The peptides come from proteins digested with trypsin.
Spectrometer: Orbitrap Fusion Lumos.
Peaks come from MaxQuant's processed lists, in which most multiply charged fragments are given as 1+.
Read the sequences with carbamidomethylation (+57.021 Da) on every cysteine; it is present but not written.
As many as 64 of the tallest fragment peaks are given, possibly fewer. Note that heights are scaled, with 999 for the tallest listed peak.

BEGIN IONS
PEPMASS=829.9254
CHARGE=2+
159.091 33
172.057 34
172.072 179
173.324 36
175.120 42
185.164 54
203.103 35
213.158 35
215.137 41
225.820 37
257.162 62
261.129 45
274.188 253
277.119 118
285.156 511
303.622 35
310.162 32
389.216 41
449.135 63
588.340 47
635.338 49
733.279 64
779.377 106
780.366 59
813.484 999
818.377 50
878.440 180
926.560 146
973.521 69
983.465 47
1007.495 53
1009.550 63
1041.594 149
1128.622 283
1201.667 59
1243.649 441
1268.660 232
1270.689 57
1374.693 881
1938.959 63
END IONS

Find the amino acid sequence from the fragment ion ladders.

The precursor ion at m/z 829.9254 carries charge 2+, so its neutral mass is 1657.836 Da.

y-ion series, C-terminus onward, starting at 19.018 (water plus a proton):
y1 175.120: +156.102 = R
y2 274.188: +99.068 = V
y3 389.216: +115.028 = D
y 813.484: +424.268 = an open gap
y 926.560: +113.076 = L/I
y 1041.594: +115.034 = D
y 1128.622: +87.028 = S
y 1243.649: +115.027 = D
y 1374.693: +131.044 = M
Beyond the last y ion, up to the whole peptide (MH+): 284.15 = tentatively Q + R, order unknown

b series, read from the N-terminus, starting from a proton (1.007):
b2 172.072: +171.065 = tentatively G + N, order unknown
b3 285.156: +113.084 = L/I
b 733.279: +448.123 = an open gap

These singly charged ions give only part of the sequence: [171.065 Da]LMDSDL[424.268 Da]DVR. L = Leu or Ile.

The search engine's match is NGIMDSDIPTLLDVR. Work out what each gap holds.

- NG: calculated 171.064, observed 171.065
- PTLL: calculated 424.269, observed 424.268
The whole peptide comes to 1657.835 Da, against 1657.836 measured.

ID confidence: 99%
Peaks accounted for: 172.072 -> b2 | 175.120 -> y1 | 215.137 -> internal TL | 257.162 -> a3 | 274.188 -> y2 | 285.156 -> b3 | 389.216 -> y3 | 449.135 -> internal MDSD | 733.279 -> b7 | 813.484 -> y7 | 926.560 -> y8 | 1041.594 -> y9 | 1128.622 -> y10 | 1243.649 -> y11 | 1374.693 -> y12